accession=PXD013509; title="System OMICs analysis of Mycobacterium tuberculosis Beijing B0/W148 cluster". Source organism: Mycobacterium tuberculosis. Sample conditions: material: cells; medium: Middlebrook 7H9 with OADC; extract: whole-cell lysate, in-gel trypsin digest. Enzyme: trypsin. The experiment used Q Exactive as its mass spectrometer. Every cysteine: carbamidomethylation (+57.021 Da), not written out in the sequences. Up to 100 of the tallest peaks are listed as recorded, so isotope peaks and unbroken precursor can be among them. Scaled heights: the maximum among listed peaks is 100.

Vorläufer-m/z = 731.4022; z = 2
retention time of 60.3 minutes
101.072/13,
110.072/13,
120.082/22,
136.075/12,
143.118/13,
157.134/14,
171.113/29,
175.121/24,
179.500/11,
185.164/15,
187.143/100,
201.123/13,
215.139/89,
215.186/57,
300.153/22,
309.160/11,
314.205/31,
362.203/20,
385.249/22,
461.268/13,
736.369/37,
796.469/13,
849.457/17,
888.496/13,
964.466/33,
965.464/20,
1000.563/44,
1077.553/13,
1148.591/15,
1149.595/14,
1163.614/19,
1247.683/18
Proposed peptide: TIVALDLGSMVAGSK
Confidence: 0.99
Modified residues: none | Molecular formula: C63H112N16O21S | Calculated monoisotopic mass: 1460.7909 Da | Precursor error: -0.7 ppm | Matched intensity: 63% | Bonds covered: 8 of 14 | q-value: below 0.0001 | Residues the ladder does not order: T1-I2, G8-M10, A12-K15
Peak assignments: internal-VA-CO = 143.118; internal-VA = 171.113; a2+ = 187.143; b2+ = 215.139; internal-ALD = 300.153; b3+ = 314.205; y4+ = 362.203; b4+ = 385.249; y5+ = 461.268; y8+ = 736.369; y9+ = 849.457; y10+ = 964.466; y10+ isotope = 965.464; y11+ = 1077.553; y12+ = 1148.591; y12+ isotope = 1149.595; y13+ = 1247.683